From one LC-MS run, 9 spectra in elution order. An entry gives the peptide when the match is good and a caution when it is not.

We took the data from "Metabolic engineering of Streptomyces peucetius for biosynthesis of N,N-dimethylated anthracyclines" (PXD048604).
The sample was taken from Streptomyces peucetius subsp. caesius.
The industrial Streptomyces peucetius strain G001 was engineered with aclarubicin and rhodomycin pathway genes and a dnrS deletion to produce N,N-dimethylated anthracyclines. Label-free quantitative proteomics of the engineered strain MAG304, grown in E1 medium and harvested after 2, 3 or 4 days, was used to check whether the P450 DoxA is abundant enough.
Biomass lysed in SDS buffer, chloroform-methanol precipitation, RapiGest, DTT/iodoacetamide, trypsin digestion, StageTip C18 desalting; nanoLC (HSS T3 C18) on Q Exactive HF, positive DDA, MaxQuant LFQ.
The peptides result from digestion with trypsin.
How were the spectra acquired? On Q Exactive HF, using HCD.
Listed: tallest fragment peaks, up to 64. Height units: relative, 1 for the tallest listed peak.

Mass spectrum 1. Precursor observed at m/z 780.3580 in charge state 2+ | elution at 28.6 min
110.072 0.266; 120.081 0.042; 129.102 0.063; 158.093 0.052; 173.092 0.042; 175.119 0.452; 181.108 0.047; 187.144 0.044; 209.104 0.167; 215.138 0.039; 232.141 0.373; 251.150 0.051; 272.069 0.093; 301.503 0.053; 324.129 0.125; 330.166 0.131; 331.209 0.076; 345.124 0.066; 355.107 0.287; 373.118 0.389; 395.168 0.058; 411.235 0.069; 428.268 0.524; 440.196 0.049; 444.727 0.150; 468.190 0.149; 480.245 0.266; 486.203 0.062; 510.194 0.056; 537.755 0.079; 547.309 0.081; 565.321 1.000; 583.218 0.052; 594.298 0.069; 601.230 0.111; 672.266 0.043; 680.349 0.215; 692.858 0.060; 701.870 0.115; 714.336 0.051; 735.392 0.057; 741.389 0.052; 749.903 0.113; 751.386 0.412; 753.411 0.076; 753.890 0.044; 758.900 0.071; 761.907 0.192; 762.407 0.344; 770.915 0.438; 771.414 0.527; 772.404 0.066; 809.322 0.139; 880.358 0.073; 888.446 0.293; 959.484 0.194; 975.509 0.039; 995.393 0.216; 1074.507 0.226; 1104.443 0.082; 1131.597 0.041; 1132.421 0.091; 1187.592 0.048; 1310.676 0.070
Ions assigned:
ion	m/z
imm H	110.072
y1-NH3+	158.093
AT internal	173.092
y1+	175.119
AH-CO internal	181.108
TL-CO internal	187.144
AH internal	209.104
TL internal	215.138
b3+	272.069
DAH internal	324.129
TLD internal	330.166
y3+	331.209
a4+	345.124
b4-H2O+	355.107
b4+	373.118
DAHA internal	395.168
y4-NH3+	411.235
y8++	444.727
b5-H2O+	468.190
y9++	480.245
b5+	486.203
y10++	537.755
y5+	565.321
b6-H2O+	583.218
y11++	594.298
b6+	601.230
b7+	672.266
y6+	680.349
y7+	751.386
b8+	809.322
b9+	880.358
y8+	888.446
y9+	959.484
b10+	995.393
y10+	1074.507
y11+	1187.592
Best match: C[+39.9949]GATLDAHADHPGVR
Certainty: 0.70
Observed mass: 1558.701 Da

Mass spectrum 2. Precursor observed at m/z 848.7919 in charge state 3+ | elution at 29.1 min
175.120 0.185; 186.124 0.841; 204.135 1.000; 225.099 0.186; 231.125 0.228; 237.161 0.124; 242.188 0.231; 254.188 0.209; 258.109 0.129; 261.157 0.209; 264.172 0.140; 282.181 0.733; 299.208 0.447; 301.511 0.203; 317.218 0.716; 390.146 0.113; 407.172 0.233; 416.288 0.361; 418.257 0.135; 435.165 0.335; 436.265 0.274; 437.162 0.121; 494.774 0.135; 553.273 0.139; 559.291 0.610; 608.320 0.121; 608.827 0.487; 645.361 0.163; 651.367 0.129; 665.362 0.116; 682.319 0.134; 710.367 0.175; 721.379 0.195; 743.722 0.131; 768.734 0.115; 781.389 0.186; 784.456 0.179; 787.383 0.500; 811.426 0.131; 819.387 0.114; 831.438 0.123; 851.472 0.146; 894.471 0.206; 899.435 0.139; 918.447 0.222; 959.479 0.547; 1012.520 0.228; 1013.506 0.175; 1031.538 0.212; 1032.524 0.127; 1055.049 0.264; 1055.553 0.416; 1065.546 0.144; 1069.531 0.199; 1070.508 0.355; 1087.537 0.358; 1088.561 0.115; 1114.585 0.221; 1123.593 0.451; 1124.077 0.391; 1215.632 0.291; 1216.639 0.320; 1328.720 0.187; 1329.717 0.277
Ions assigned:
ion	m/z
y2-H2O+	186.124
y2+	204.135
HS internal	225.099
IK internal	242.188
QE internal	258.109
b2-NH3+	282.181
b2+	299.208
y3+	317.218
y4+	416.288
b3-H2O+	418.257
b3+	436.265
b9++	494.774
b10++	559.291
y11++	608.320
b11++	608.827
y6+	645.361
b6+	651.367
b12++	665.362
b8+	851.472
y9+	959.479
y20++	1055.049
y20++ isotope	1055.553
y10-H2O+	1069.531
y10-NH3+	1070.508
y10+	1087.537
b20++	1114.585
y21++	1123.593
y11+	1215.632
b11+	1216.639
y12+	1328.720
b12+	1329.717
Best match: LK[+57.0215]HSGASLHEVIKQGQENDVIGK
Certainty: 0.40
Other contenders: [+57.0215]-LKHSGASLHEVIKQGQENDVIGK (0.25); LKH[+57.0215]SGASLHEVIKQGQENDVIGK (0.10)
Observed mass: 2543.354 Da

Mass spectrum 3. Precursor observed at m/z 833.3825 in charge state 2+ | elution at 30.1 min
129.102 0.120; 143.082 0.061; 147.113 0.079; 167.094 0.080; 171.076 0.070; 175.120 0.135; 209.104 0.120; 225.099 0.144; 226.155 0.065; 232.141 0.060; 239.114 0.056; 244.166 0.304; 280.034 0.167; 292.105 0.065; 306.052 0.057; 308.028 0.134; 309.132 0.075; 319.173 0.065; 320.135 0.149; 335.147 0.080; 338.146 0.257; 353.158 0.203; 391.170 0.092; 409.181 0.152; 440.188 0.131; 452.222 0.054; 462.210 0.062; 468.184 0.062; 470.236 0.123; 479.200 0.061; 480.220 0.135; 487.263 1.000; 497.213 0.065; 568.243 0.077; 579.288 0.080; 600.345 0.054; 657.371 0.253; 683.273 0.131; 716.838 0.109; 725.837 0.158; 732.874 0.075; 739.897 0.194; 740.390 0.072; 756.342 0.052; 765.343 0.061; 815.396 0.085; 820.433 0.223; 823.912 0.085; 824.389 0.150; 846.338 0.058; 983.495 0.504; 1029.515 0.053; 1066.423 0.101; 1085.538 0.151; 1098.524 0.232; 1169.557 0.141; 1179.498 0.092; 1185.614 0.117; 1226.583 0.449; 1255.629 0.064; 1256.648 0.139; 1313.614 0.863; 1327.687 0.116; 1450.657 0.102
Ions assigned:
ion	m/z
y1+	175.120
HS internal	225.099
y2+	232.141
TH internal	239.114
y3+	319.173
b3-H2O+	335.147
b3+	353.158
b4+	440.188
y5-NH3+	470.236
b5-H2O+	479.200
y5+	487.263
b5+	497.213
b6+	568.243
y6+	600.345
y7+	657.371
b7+	683.273
y14-H2O++	716.838
y14++	725.837
y8+	820.433
precursor-H2O++	824.389
b8+	846.338
y9+	983.495
b10+	1066.423
y10+	1098.524
y11+	1169.557
b11+	1179.498
y12+	1226.583
y13+	1313.614
y14+	1450.657
Best match: [+57.0215]-GTHSGADYYGIPASGR
Certainty: 0.40
Observed mass: 1664.750 Da

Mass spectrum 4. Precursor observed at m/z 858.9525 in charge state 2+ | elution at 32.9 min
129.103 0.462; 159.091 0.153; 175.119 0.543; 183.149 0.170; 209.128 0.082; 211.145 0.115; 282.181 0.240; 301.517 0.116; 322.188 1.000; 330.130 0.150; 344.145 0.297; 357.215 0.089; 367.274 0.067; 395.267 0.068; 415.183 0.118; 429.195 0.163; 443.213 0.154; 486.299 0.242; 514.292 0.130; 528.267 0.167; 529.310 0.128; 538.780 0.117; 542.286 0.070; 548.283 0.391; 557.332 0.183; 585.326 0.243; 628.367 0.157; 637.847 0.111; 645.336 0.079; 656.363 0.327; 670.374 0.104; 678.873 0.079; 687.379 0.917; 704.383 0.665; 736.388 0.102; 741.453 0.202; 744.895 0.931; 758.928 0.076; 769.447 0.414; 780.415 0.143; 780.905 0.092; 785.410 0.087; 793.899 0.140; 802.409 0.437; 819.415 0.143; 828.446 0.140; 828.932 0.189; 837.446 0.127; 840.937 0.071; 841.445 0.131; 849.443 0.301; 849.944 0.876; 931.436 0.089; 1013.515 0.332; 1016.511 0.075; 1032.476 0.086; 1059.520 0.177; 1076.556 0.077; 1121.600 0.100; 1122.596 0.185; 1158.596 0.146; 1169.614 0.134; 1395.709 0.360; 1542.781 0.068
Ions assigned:
ion	m/z
y1+	175.119
y2+	322.188
N[+0.9840]DV internal	330.130
b3+	344.145
VKE internal	357.215
N[+0.9840]DVV internal	429.195
b4+	443.213
y8++	538.780
b5+	542.286
y4+	548.283
y10++	637.847
y11-NH3++	678.873
y11++	687.379
y5+	704.383
y12-NH3++	736.388
a7+	741.453
y12++	744.895
b7+	769.447
y13-NH3++	793.899
y13++	802.409
y6+	819.415
precursor-H2O++	849.944
y7-NH3+	931.436
b9+	1013.515
y8-NH3+	1059.520
y8+	1076.556
y9-NH3+	1158.596
b10+	1169.614
b12+	1395.709
b13+	1542.781
Best match: LN[+0.9840]DVVVKEDRPEFR
Certainty: 0.99
Protein's organism: Streptomyces peucetius; Observed mass: 1715.890 Da

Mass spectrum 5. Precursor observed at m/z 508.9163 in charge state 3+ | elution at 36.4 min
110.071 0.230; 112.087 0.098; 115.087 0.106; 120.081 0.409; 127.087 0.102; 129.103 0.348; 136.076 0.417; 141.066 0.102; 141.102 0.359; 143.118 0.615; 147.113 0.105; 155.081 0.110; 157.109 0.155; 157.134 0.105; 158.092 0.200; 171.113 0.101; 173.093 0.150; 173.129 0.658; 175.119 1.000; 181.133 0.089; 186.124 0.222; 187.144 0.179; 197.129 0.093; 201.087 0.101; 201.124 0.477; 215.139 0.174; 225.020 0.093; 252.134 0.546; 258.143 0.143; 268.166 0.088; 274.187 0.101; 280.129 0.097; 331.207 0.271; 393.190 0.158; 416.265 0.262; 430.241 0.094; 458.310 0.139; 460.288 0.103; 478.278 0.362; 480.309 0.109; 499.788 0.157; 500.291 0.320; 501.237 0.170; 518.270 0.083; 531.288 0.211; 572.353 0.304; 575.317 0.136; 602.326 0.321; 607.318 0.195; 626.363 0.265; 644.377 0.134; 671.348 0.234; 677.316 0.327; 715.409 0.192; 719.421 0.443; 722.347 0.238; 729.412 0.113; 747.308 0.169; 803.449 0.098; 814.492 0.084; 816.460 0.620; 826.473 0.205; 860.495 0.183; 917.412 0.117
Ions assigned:
ion	m/z
imm R-NH3	112.087
imm F	120.081
a2+	143.118
y1-H2O+	157.109
y1-NH3+	158.092
b2+	171.113
y1+	175.119
y2+	274.187
y3+	331.207
y4+	478.278
y5+	607.318
b6+	671.348
y11++	677.316
y6+	722.347
b8+	917.412
Best match: GITRQDMDEFGVR selected as M+1
Certainty: 0.99
Observed mass: 1523.727 Da (M+1 peak)

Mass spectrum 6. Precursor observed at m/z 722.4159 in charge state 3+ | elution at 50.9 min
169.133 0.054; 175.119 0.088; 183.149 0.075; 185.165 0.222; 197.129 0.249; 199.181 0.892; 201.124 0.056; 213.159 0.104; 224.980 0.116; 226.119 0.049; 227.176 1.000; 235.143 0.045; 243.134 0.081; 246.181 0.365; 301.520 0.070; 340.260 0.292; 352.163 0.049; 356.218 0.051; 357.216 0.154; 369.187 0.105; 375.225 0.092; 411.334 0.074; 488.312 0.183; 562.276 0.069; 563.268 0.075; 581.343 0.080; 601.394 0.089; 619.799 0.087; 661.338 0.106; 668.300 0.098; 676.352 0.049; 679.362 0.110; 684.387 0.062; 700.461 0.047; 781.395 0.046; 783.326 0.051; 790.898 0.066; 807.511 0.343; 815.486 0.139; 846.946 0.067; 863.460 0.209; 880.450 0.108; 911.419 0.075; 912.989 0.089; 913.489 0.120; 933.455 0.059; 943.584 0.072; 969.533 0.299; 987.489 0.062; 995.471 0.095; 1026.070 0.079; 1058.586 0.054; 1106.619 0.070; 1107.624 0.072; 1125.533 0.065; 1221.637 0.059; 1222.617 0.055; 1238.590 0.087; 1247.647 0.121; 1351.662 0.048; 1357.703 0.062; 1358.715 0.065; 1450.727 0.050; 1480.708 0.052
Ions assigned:
ion	m/z
VP-CO internal	169.133
LV-CO internal	185.165
VP internal	197.129
a2+	199.181
LV internal	213.159
b2+	227.176
LE internal	243.134
y2+	246.181
b3+	340.260
ILE internal	356.218
y3-H2O+	357.216
PRD internal	369.187
y3+	375.225
y4+	488.312
y5+	601.394
PRDPSD internal	668.300
y12++	679.362
y18+++	684.387
y6+	700.461
b7+	807.511
y7+	815.486
y15++	863.460
y16++	912.989
y16++ isotope	913.489
y8+	943.584
y17++	969.533
y18++	1026.070
b10+	1106.619
b10+ isotope	1107.624
b11+	1221.637
y12+	1357.703
y12+ isotope	1358.715
Best match: LLLVPRDPSDDKDVILEVK selected as M+1
Certainty: 0.99
Protein's organism: Streptomyces peucetius; Observed mass: 2164.226 Da (M+1 peak)

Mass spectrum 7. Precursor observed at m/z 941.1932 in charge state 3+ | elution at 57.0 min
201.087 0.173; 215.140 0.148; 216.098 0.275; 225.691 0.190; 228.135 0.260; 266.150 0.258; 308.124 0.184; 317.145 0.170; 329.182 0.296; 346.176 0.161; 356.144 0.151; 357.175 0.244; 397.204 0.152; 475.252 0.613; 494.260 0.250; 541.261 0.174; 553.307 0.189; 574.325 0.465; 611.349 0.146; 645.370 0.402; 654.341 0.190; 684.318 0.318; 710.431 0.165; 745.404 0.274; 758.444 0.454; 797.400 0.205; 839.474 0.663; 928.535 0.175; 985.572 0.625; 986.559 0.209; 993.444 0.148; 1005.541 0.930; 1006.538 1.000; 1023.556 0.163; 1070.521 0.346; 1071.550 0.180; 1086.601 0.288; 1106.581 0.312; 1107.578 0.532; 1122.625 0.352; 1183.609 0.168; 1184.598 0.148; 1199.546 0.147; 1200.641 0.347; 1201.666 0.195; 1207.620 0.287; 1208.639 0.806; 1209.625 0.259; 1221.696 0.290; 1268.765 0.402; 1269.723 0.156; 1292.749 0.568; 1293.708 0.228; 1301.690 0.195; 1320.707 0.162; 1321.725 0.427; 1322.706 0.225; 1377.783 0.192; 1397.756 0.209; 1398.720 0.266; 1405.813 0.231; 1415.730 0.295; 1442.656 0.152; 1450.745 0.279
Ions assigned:
ion	m/z
AE internal	201.087
NT internal	216.098
LN internal	228.135
TNT internal	317.145
y3-H2O+	329.182
LNE internal	357.175
y5+	475.252
b11-NH3++	553.307
y6+	574.325
b12++	611.349
b7+	710.431
y8+	758.444
b8+	839.474
y10+	928.535
y11+	985.572
b10-H2O+	1005.541
b10-NH3+	1006.538
b10+	1023.556
y12+	1086.601
b11+	1122.625
y13-NH3+	1183.609
y13+	1200.641
b12+	1221.696
b13+	1292.749
b27-NH3++	1293.708
y14+	1301.690
y15-H2O+	1397.756
y15-NH3+	1398.720
b14+	1405.813
y15+	1415.730
Best match: GRGIVLNEPSVVAINTNTGGILAVGAEAK selected as M+1
Certainty: 0.98
Protein's organism: Streptomyces peucetius; Observed mass: 2820.558 Da (M+1 peak)

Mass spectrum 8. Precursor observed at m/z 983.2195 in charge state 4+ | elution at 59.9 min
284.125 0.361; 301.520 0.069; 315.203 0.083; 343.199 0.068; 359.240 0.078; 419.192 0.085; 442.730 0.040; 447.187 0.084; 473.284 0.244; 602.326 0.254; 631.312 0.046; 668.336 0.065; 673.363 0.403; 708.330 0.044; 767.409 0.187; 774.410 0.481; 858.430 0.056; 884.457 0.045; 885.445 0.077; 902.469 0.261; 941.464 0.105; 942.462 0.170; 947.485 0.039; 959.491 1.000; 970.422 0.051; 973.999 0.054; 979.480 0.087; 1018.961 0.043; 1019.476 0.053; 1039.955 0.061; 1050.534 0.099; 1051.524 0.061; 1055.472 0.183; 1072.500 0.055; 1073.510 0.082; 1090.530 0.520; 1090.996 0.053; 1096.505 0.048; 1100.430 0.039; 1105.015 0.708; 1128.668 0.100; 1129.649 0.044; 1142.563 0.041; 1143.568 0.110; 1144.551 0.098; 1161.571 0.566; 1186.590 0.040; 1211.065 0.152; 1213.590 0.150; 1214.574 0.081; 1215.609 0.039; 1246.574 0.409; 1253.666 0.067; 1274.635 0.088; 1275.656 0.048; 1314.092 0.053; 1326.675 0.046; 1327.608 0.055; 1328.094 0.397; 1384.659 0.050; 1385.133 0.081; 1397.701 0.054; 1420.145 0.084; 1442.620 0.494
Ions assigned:
ion	m/z
PDA internal	284.125
a4+	315.203
b4+	343.199
y3+	359.240
y8-H2O++	442.730
PDAY internal	447.187
y4+	473.284
y5+	602.326
PDAYIA internal	631.312
PREDGL internal	668.336
y6+	673.363
y7+	774.410
y8-H2O+	884.457
y8-NH3+	885.445
y8+	902.469
y9-NH3+	942.462
y9+	959.491
b18++	970.422
b20++	1055.472
y10-NH3+	1073.510
y10+	1090.530
b21-NH3++	1096.505
b21++	1105.015
y11-H2O+	1143.568
y11-NH3+	1144.551
y11+	1161.571
y22-H2O++	1186.590
b23++	1211.065
b24++	1246.574
y12+	1274.635
b13+	1327.608
b25++	1328.094
b26++	1384.659
b27++	1420.145
b14+	1442.620
Best match: TAAVAESEGSTWHDPREDGLVPDAYIAMGQTAENLAR selected as M+1
Certainty: 0.99
Protein's organism: Streptomyces peucetius; Observed mass: 3928.849 Da (M+1 peak)

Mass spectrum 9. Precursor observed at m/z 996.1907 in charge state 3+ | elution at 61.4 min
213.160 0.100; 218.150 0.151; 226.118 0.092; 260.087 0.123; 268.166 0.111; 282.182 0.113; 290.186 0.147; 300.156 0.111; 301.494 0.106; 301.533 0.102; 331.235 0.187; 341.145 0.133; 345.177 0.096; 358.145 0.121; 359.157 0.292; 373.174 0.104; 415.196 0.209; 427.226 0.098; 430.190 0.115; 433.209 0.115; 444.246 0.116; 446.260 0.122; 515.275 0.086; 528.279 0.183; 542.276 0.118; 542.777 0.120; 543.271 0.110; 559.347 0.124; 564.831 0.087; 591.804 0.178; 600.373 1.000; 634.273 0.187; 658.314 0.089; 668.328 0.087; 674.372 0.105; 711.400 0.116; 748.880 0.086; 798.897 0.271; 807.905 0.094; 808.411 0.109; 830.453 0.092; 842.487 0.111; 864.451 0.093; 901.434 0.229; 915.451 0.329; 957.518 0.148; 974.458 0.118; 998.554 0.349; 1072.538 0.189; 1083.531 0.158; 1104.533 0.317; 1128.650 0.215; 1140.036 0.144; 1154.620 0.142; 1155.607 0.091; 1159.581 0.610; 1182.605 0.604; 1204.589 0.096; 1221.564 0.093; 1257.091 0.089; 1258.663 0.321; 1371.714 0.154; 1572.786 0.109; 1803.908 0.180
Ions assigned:
ion	m/z
LV internal	213.160
PAV internal	268.166
b3+	282.182
PSFT internal	433.209
b10++	542.276
b10++ isotope	542.777
b11++	591.804
y6+	600.373
PHDFH internal	634.273
y7-H2O+	711.400
b15-H2O++	798.897
b15++	807.905
b15++ isotope	808.411
y8+	842.487
b16++	864.451
b8+	915.451
y9+	957.518
y10+	1072.538
b10+	1083.531
y11+	1159.581
b11+	1182.605
y12+	1258.663
y13+	1371.714
y17+	1803.908
Best match: APLPHDFHPAVPSFTLVSDDIEPGSVLK selected as M+1
Certainty: 0.90
Observed mass: 2985.550 Da (M+1 peak)